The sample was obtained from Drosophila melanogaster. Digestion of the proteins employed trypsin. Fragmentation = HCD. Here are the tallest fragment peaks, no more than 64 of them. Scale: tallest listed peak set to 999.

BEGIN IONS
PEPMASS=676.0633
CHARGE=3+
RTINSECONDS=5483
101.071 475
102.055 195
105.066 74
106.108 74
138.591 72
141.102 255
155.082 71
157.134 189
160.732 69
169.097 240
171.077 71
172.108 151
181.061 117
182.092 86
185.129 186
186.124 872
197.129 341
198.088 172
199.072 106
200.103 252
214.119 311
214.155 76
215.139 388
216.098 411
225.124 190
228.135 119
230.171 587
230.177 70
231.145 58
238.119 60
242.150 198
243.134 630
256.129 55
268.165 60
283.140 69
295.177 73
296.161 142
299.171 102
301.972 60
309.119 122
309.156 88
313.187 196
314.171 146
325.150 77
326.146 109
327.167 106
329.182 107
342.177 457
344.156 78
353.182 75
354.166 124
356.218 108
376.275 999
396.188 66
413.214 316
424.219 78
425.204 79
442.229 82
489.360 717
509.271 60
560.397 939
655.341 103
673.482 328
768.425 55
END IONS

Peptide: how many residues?
The peptide has 16 residues.

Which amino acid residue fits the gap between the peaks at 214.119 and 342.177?
A residue mass of 128.059, that of glutamine (Q), matches the observed gap of 128.058.

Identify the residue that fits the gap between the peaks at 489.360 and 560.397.
gap=71.037; residue=alanine (A); residue mass=71.037

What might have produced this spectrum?
NVQALEIELQSQLALK[TMT6plex]
Conf.: 0.99

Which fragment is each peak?
m/z 101.071: Q immonium
m/z 102.055: E immonium
m/z 186.124: a2
m/z 214.119: b2
m/z 230.171: cleaved tag
m/z 296.161: int(ALE-H2O)
m/z 299.171: int(VQA)
m/z 313.187: int(QAL)
m/z 314.171: int(ALE)
m/z 325.150: b3-NH3
m/z 326.146: int(QSQ-H2O)
m/z 329.182: int(LQS)
m/z 342.177: b3
m/z 344.156: int(QSQ)
m/z 356.218: int(LEI)
m/z 376.275: y1
m/z 396.188: b4-NH3
m/z 413.214: b4
m/z 442.229: int(QALE)
m/z 489.360: y2
m/z 509.271: b5-NH3
m/z 560.397: y3
m/z 655.341: b6
m/z 673.482: y4
m/z 768.425: b7

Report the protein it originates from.
Keratin, type I cytoskeletal 10 (KRT10, P13645, Homo sapiens), residues 371 to 386.